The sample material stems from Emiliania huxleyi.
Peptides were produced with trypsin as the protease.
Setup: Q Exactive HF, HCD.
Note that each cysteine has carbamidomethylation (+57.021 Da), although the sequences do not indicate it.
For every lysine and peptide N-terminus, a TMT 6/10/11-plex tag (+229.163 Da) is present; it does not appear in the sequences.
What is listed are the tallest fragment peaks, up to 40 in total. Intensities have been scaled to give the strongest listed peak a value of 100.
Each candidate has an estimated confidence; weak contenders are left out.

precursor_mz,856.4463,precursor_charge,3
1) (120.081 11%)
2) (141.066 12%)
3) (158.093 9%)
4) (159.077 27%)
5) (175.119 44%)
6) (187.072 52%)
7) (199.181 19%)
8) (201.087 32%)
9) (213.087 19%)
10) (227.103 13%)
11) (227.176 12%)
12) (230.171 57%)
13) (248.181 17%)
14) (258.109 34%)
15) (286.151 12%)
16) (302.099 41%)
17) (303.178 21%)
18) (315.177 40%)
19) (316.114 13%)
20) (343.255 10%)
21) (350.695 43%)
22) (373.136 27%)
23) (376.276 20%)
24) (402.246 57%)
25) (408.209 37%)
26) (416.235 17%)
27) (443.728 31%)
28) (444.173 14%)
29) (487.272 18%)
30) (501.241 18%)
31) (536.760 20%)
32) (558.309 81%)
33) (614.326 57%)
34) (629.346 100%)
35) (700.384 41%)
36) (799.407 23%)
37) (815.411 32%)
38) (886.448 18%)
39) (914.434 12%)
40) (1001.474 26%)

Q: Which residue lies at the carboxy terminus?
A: The residue is arginine (R).

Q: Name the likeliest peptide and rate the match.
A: ADAAAADADAELLLLDGQPDVQR - 99%

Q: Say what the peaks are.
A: y1 +R 175.119 | y2 +Q 303.178 | y3 +V 402.246 | y5 +PD 614.326 | y7 +GQ 799.407 | y8 +D 914.434 | b2 +AD 416.235 | b3 +A 487.272 | b4 +A 558.309 | b5 +A 629.346 | b6 +A 700.384 | b7 +D 815.411 | b8 +A 886.448 | b9 +D 1001.474 | y1-NH3 158.093 | y2-NH3 286.151 | internal DA-CO 159.077 | internal DA 187.072 | internal LL-CO 199.181 | internal AE 201.087 | internal PD 213.087 | internal LL 227.176 | internal DAA 258.109 | internal DAD 302.099 | internal DAE 316.114 | internal ADAD 373.136 | tag ion 230.171

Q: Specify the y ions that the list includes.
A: y1, y2, y3, y5, y7 and y8.